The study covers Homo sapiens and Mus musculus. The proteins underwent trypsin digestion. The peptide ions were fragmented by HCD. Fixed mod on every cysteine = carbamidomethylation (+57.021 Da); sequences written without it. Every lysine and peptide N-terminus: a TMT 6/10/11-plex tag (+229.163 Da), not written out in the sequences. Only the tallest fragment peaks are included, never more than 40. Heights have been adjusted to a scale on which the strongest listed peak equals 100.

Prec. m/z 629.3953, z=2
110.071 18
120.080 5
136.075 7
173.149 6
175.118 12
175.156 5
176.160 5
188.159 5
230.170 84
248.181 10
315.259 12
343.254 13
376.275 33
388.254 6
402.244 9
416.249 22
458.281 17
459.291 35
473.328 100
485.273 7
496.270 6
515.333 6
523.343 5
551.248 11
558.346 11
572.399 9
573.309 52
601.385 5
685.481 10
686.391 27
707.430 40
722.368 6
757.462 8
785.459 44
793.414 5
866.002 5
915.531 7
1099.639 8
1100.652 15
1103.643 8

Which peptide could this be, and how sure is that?
IDDLVPK (95%)

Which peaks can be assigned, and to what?
376.275 y1 | 473.328 y2 | 572.399 y3 | 685.481 y4 | 915.531 y6 | 343.254 b1 | 458.281 b2 | 573.309 b3 | 686.391 b4 | 785.459 b5 | 315.259 a1 | 757.462 a5 | 230.170 intact tag

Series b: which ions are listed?
b1, b2, b3, b4 and b5.

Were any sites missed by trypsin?
Missed sites: 0.